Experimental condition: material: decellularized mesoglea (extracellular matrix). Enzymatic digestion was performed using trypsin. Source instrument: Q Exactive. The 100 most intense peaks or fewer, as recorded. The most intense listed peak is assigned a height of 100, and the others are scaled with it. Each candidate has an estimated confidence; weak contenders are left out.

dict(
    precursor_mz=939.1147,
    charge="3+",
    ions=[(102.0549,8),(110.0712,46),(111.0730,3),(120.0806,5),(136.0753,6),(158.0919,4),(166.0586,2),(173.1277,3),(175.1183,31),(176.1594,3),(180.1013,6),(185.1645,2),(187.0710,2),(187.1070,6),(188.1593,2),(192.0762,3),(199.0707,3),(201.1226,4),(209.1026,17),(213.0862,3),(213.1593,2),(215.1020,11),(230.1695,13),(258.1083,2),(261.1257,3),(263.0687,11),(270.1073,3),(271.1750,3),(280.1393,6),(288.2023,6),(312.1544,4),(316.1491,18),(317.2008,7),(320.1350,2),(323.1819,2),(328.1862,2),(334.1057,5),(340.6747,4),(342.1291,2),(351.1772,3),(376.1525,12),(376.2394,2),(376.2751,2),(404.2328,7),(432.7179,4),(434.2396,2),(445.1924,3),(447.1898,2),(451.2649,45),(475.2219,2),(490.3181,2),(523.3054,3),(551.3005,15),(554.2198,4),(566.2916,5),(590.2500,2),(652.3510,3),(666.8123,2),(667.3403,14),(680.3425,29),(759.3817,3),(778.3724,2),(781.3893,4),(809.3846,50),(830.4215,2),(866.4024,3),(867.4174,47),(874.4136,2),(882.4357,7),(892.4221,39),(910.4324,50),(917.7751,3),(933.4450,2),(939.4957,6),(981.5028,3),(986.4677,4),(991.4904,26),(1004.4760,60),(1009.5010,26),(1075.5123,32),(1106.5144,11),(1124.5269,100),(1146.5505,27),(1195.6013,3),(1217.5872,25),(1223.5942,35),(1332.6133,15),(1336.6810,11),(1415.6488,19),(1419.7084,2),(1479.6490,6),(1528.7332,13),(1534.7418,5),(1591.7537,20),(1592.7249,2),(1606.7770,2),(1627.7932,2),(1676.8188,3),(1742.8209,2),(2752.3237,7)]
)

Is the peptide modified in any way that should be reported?
Reportable modification: yes; a TMT 6/10/11-plex tag on the N-terminus and oxidation on M11.

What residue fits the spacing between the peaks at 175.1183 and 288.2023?
The match is leucine or isoleucine (L/I): gap 113.0840, residue mass 113.0841.

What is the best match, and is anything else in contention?
  (+229.16)-SSFEETVDVLM(+15.99)DAAAHAETDYLR [very high, 99%]

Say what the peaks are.
y(1) = 175.1183 | y(2) = 288.2023 | y(3) = 451.2649 | y(4) = 566.2916 | y(5) = 667.3403 | y(7) = 867.4174 | y(8) = 1004.4760 | y(9) = 1075.5123 | y(10) = 1146.5505 | y(11) = 1217.5872 | y(12) = 1332.6133 | y(12)²⁺ = 666.8123 | y(13) = 1479.6490 | y(14) = 1592.7249 | b(1) = 317.2008 | b(2) = 404.2328 | b(3) = 551.3005 | b(4) = 680.3425 | b(5) = 809.3846 | b(6) = 910.4324 | b(7) = 1009.5010 | b(8) = 1124.5269 | b(9) = 1223.5942 | b(10) = 1336.6810 | y(1)-NH3 = 158.0919 | y(2)-NH3 = 271.1750 | y(3)-NH3 = 434.2396 | y(6)-H2O = 778.3724 | y(8)-H2O = 986.4677 | y(13)-CH4SO = 1415.6488 | y(14)-CH4SO = 1528.7332 | y(15)-CH4SO = 1627.7932 | y(16)-CH4SO = 1742.8209 | b(6)-H2O = 892.4221 | b(7)-H2O = 991.4904 | b(8)-H2O = 1106.5144 | b(11)-CH4SO = 1419.7084 | b(12)-CH4SO = 1534.7418 | b(14)-CH4SO = 1676.8188 | a(2) = 376.2394 | a(3) = 523.3054 | a(4) = 652.3510 | a(5) = 781.3893 | a(6) = 882.4357 | a(7) = 981.5028 | a(9) = 1195.6013 | prec-CH4SO³⁺ = 917.7751 | internal TV-CO = 173.1277 | internal VL-CO = 185.1645 | internal DA = 187.0710 | internal VD-CO = 187.1070 | internal TV = 201.1226 | internal AH = 209.1026 | internal VL = 213.1593 | internal VD = 215.1020 | internal DAA = 258.1083 | internal LM(+15.99) = 261.1257 | internal M(+15.99)D = 263.0687 | internal AAH = 280.1393 | internal TVD = 316.1491 | internal DVL = 328.1862 | internal M(+15.99)DA = 334.1057 | internal AAAH = 351.1772 | internal LM(+15.99)D = 376.1525 | internal ETVD = 445.1924 | internal LM(+15.99)DA = 447.1898 | internal DVLM(+15.99) = 475.2219 | immonium E = 102.0549 | immonium H = 110.0712 | immonium F = 120.0806 | immonium Y = 136.0753 | tag ion = 230.1695 | immonium H+i = 111.0730